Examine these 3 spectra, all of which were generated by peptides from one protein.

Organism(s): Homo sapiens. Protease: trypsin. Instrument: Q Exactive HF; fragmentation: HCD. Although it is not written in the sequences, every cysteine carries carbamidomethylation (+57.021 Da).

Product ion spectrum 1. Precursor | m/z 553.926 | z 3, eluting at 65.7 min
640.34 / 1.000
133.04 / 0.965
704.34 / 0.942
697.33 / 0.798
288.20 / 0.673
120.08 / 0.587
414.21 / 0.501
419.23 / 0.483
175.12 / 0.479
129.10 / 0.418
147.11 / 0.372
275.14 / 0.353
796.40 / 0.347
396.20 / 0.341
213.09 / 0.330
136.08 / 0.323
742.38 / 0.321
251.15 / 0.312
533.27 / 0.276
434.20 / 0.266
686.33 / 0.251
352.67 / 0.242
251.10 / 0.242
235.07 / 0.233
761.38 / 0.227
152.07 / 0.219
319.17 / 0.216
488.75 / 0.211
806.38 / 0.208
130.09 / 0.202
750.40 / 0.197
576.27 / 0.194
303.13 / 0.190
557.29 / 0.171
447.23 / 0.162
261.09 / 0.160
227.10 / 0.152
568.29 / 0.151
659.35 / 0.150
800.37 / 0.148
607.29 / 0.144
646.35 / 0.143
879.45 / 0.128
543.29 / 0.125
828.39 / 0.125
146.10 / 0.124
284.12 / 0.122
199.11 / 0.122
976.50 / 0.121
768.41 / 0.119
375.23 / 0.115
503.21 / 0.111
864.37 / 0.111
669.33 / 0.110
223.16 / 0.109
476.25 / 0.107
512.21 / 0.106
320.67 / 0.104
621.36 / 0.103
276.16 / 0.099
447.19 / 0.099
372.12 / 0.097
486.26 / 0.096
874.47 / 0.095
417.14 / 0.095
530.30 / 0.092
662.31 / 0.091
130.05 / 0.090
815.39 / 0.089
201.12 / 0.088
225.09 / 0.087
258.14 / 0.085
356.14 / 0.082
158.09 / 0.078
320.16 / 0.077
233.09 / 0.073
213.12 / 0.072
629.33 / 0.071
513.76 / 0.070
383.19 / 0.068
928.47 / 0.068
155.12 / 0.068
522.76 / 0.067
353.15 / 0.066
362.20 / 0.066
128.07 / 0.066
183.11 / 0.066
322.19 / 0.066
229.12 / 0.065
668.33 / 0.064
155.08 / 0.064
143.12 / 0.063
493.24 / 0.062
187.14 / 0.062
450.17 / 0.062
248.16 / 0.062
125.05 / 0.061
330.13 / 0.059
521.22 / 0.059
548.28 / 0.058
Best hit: HLYPGEVCPGM[+15.9949]DIR, very high
Peaks accounted for: 640.34 = y6-CH4SO | 133.04 = imm C(cam) | 704.34 = y6 | 697.33 = b6 | 288.20 = y2 | 414.21 = b3 | 175.12 = y1 | 796.40 = b7 | 396.20 = b3-H2O | 136.08 = imm Y | 251.15 = b2 | 686.33 = y6-H2O | 352.67 = y6²⁺ | 568.29 = b5 | 800.37 = y7-CH4SO | 607.29 = y5 | 543.29 = y5-CH4SO | 284.12 = internal PGE | 768.41 = a7 | 864.37 = y7 | 669.33 = a6 | 223.16 = a2 | 320.67 = y6-CH4SO²⁺ | 447.19 = internal YPGE | 417.14 = internal PGM[+15.9949]D | 158.09 = y1-NH3 | 383.19 = internal PGEV

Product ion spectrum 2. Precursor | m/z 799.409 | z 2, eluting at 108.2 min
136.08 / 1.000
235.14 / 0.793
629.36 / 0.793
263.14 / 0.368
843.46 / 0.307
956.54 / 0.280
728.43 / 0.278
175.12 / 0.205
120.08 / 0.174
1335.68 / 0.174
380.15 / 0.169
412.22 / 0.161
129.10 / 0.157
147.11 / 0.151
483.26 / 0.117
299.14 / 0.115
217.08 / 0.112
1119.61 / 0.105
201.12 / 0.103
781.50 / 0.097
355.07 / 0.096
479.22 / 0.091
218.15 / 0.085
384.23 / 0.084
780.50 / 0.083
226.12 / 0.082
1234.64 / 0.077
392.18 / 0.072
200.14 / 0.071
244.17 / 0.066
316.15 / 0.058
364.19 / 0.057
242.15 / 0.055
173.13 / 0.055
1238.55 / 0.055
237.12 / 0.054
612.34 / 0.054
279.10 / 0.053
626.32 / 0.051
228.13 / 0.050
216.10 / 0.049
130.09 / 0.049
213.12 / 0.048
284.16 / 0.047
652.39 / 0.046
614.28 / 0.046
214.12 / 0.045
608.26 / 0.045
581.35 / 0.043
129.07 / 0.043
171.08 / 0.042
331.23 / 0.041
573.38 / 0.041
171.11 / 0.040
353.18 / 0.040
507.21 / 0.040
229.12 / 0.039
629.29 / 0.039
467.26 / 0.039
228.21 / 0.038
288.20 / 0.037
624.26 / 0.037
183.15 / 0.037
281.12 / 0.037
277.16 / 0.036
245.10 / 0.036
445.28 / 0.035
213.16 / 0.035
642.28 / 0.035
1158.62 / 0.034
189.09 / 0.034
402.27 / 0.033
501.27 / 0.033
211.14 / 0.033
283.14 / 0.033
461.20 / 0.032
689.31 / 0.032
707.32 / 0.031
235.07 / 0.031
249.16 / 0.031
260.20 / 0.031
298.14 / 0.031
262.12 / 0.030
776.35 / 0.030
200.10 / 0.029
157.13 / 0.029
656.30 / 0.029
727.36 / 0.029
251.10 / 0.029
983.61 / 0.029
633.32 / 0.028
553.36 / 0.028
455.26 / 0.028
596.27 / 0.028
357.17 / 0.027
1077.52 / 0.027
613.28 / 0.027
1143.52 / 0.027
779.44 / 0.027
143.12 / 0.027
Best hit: YVTDYLDVPSNIAK, very high
Peaks accounted for: 136.08 = imm Y | 235.14 = a2 | 629.36 = y6 | 263.14 = b2 | 843.46 = y8 | 956.54 = y9 | 728.43 = y7 | 1335.68 = y12 | 380.15 = internal TDY | 412.22 = internal PSNI | 129.10 = y1-H2O | 147.11 = y1 | 483.26 = internal PSNIA | 299.14 = internal PSN | 217.08 = internal TD | 1119.61 = y10 | 201.12 = y2-NH3 | 479.22 = b4 | 218.15 = y2 | 1234.64 = y11 | 392.18 = internal DYL | 200.14 = y2-H2O | 316.15 = internal VTD | 364.19 = b3 | 612.34 = y6-NH3 | 279.10 = internal DY | 228.13 = internal NI | 130.09 = y1-NH3 | 284.16 = internal VPS | 614.28 = a5 | 331.23 = y3 | 507.21 = internal DYLD | 229.12 = internal LD | 624.26 = b5-H2O | 281.12 = internal PSN-H2O | 277.16 = internal YL | 445.28 = y4 | 642.28 = b5 | 189.09 = internal TD-CO | 461.20 = b4-H2O | 249.16 = internal YL-CO | 298.14 = internal VTD-H2O | 251.10 = internal DY-CO

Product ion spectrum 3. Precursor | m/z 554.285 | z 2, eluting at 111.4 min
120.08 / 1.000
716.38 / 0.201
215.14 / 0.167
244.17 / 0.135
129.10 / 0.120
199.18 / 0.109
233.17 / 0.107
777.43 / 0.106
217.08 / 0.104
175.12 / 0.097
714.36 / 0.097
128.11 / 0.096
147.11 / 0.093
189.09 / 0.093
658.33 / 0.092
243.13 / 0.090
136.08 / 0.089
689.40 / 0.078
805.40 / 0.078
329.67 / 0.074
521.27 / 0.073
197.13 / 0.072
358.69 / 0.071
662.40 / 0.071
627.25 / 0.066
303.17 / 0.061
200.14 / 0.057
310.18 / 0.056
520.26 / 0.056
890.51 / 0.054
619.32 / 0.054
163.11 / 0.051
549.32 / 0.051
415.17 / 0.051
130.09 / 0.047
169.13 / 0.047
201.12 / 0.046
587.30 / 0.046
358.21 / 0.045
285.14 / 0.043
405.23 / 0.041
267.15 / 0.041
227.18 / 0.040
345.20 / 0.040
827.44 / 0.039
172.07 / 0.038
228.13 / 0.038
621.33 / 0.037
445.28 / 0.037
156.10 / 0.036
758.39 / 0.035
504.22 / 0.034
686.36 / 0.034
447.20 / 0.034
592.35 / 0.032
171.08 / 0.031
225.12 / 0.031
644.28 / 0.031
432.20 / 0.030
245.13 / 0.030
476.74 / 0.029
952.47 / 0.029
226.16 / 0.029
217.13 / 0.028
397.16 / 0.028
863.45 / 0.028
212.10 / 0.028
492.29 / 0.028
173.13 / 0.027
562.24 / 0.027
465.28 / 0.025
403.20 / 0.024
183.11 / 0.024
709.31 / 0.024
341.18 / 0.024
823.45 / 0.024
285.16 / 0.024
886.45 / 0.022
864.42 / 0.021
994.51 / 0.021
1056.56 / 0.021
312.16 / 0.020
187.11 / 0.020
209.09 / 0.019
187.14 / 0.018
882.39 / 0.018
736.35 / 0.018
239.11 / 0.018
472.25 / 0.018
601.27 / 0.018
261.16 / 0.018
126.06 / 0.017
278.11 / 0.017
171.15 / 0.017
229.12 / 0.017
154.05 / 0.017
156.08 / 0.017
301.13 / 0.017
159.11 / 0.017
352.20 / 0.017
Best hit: [+42.0106]-LFFHYNPK, high
Peaks accounted for: 120.08 = imm F | 244.17 = y2 | 129.10 = y1-H2O | 128.11 = a1 | 147.11 = y1 | 658.33 = y5 | 136.08 = imm Y | 805.40 = y6 | 329.67 = y5²⁺ | 521.27 = y4 | 303.17 = b2 | 415.17 = internal HYN | 130.09 = y1-NH3 | 587.30 = b4 | 358.21 = y3 | 156.10 = b1 | 432.20 = internal FFH | 476.74 = y7²⁺ | 952.47 = y7 | 226.16 = y2-H2O | 562.24 = internal FHYN | 403.20 = y6²⁺ | 341.18 = y3-NH3 | 285.16 = b2-H2O

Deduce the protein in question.
Insulin receptor (INSR, P06213).

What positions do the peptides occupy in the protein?
HLYPGEVCPGMDIR (28-41), LFFHYNPK (453-460), YVTDYLDVPSNIAK (943-956).

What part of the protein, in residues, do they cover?
36 of 1382 residues covered (3%).